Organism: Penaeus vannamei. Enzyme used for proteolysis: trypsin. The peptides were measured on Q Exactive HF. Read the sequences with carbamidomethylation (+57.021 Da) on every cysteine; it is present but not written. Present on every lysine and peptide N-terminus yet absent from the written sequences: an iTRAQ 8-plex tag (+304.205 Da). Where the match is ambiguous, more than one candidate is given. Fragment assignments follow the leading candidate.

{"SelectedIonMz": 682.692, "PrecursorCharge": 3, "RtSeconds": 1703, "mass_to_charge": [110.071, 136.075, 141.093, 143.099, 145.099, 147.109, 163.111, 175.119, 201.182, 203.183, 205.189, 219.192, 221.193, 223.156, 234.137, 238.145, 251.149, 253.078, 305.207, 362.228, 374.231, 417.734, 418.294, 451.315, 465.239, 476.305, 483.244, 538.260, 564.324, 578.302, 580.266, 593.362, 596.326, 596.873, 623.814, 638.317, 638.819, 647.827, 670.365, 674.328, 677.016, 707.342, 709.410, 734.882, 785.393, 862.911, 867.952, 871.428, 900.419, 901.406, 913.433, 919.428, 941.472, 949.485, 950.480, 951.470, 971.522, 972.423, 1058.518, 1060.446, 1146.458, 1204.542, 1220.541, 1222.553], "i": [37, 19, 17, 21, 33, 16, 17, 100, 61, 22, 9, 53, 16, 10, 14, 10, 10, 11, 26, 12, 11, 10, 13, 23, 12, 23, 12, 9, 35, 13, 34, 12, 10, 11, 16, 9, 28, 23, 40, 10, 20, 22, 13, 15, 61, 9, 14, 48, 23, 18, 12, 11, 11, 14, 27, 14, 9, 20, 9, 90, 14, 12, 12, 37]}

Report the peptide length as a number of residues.
The peptide is 15 residues long.

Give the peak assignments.
175.119: y1
483.244: y4
596.326: y5
709.410: y6
564.324: y9^2
670.365: y11^2
734.882: y12^2
362.228: b1
578.302: b3
707.342: b4
919.428: b6
538.260: b7^2
867.952: b13^2
901.406: b6-H2O
1058.518: b7-NH3
677.016: precursor-NH3^3
110.071: H immonium
136.075: Y immonium

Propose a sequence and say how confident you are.
1. GSEEPDRYVILGNHR (confident)

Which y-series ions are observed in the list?
y1, y4, y5, y6, y9, y11 and y12.

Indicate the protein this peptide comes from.
glutamate carboxypeptidase II (C7M84_003149, A0A423TNU3), residues 368 to 382 (other genes whose proteins hold it: 2).